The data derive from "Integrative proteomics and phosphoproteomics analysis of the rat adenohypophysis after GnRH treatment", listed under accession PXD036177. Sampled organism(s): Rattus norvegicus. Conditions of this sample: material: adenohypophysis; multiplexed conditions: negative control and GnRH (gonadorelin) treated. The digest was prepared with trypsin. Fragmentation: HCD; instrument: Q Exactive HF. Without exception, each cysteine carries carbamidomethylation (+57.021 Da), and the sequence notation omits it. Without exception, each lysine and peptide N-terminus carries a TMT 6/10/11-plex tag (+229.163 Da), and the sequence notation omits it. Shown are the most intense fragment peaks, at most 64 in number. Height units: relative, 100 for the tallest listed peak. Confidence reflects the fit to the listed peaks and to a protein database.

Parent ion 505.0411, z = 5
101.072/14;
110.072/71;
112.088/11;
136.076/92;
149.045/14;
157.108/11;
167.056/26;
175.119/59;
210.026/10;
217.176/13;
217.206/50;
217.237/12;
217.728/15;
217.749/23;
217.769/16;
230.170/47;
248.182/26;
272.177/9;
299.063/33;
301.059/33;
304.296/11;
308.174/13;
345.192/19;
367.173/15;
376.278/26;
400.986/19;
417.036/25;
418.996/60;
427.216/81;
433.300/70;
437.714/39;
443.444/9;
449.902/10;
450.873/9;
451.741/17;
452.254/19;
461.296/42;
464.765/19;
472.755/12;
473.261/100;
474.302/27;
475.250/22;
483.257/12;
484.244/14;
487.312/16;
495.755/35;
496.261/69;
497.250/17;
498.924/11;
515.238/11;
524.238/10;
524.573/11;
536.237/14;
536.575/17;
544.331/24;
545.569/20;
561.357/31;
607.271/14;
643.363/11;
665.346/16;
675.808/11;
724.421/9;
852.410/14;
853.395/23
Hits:
#1 RNDSGDHSDHM(+15.99)HYYQGK	confident, 99%
Formula: C100[13C]8H159N31[15N]2O35S
Monoisotopic mass: 2520.1606 Da
Precursor error: +3.4 ppm
Intensity explained: 30%
Bonds covered: 9 of 16
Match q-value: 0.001
Protein match: RNA binding motif protein 6 (Rbm6, A0A8I6A326)
Species: Rattus norvegicus
Residues the ladder does not order: R1-D3, S4-D6, H7-D9, M11-H12
Assignments:
101.07,Q immonium
110.07,H immonium
112.09,R-NH3 immonium
136.08,Y immonium
230.17,intact tag
308.17,b3^2
376.28,y1
433.30,y2
437.71,b6^2
450.87,b10^3
544.33,y3-NH3
545.57,b12^3
561.36,y3
607.27,b9^2
675.81,b10^2
724.42,y4